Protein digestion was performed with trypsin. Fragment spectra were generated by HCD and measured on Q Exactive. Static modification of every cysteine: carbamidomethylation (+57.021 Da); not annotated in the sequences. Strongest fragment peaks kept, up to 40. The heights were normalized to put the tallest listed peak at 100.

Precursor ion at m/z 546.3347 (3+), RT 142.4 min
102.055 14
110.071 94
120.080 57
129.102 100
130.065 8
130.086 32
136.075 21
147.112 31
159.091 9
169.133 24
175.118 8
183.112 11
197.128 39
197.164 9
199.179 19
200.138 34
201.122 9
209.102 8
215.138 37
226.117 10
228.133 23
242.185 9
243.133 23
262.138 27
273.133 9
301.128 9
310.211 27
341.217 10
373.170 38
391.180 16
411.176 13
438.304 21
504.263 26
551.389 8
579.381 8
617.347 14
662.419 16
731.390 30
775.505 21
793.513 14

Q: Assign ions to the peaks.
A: y1 = 147.112; y2 = 262.138; y3 = 391.180; y4 = 504.263; y5 = 617.347; y6 = 731.390; b2 = 243.133; b7 = 793.513; y1-H2O = 129.102; y1-NH3 = 130.086; y3-H2O = 373.170; b6-H2O = 662.419; b7-H2O = 775.505; a1 = 102.055; a2 = 215.138; internal-PVL = 310.211; internal-LIN = 341.217; internal-IKPV = 438.304

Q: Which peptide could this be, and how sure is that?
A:
1. ELIKPVLINLIEDK: 99%

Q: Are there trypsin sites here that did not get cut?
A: No.

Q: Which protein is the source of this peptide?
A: Protein phosphatase PP2A regulatory subunit A (bma-paa-1, A0A0J9XLP4), residues 246 to 259.

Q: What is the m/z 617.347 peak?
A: You are looking at y5 at m/z 617.347, which corresponds to the last 5 residues (LIEDK), charge 1+.

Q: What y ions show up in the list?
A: y1, y2, y3, y4, y5 and y6.